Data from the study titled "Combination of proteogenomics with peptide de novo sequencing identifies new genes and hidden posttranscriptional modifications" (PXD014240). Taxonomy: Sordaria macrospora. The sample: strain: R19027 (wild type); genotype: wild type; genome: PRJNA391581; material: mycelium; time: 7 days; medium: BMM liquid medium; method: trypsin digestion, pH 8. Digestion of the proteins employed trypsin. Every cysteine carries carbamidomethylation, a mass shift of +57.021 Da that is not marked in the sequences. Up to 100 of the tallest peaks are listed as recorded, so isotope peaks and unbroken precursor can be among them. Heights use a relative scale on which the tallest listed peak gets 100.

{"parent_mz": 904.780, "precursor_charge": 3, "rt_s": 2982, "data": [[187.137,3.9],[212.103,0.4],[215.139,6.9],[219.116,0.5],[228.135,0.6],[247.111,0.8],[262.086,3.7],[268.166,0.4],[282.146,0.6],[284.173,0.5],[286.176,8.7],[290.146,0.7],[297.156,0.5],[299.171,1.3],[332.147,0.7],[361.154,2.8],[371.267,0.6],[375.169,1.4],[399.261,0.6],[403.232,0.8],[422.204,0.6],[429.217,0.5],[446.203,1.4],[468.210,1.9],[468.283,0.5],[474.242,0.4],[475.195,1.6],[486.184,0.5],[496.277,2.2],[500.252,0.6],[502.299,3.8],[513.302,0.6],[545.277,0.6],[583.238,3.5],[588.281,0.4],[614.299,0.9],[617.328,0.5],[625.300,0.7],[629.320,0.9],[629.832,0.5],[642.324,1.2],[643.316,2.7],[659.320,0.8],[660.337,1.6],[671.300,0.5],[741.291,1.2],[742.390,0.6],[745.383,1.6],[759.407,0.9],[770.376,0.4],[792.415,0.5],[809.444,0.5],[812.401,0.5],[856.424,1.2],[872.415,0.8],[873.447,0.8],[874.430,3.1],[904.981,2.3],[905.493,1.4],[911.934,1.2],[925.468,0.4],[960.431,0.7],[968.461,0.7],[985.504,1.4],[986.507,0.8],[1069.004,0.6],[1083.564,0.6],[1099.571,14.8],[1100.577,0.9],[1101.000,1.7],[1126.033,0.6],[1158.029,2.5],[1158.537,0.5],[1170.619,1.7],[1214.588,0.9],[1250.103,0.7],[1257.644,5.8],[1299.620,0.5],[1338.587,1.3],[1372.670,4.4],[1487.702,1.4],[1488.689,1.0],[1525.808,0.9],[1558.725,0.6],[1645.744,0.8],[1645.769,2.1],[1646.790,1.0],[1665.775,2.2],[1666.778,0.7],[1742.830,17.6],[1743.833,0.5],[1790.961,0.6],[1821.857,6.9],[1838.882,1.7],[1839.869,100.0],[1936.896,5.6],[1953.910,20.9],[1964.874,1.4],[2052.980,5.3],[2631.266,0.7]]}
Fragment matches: {"290.146": "y2", "403.232": "y3", "502.299": "y4", "617.328": "y5", "745.383": "y6", "874.430": "y7", "1099.571": "y9", "1170.619": "y10", "1257.644": "y11", "629.320": "y11 2+", "1372.670": "y12", "1487.702": "y13", "1558.725": "y14", "1645.769": "y15", "1742.830": "y16", "1839.869": "y17", "1953.910": "y18", "2052.980": "y19", "215.139": "b2", "286.176": "b3", "399.261": "b4", "513.302": "b5", "660.337": "b6", "759.407": "b7", "873.447": "b8", "1838.882": "b18", "985.504": "y8-NH3", "911.934": "y17-NH3 2+", "1936.896": "y18-NH3", "968.461": "y18-H2O 2+", "268.166": "b3-H2O", "496.277": "b5-NH3", "642.324": "b6-H2O", "643.316": "b6-NH3", "856.424": "b8-NH3", "1821.857": "b18-NH3", "371.267": "a4", "212.103": "int NP", "219.116": "int M(ox)V-CO", "228.135": "int LN", "247.111": "int M(ox)V", "262.086": "int NM(ox)", "282.146": "int PPS", "299.171": "int ALN", "361.154": "int NM(ox)V", "375.169": "int LNM(ox)", "446.203": "int ALNM(ox)", "468.210": "int PPSAD", "475.195": "int NM(ox)VN", "486.184": "int PSADD", "583.238": "int PPSADD", "986.507": "y8-NH3 isotope", "1100.577": "y9 isotope", "1743.833": "y16 isotope"}
Putative peptide: TLALNM(ox)VNPPSADDSAPKEQDVIDR (secure)
Modifications: oxidation on M6
Elemental formula: C113H186N32O43S
Calculated monoisotopic mass: 2711.3072 Da
Intensity explained: 86%
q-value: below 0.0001
Protein: Ankyrin repeat protein (SMACR_01231, A0A8S8ZIC5)
Position in protein: 10-34
Precursor neutral mass: 2711.318 Da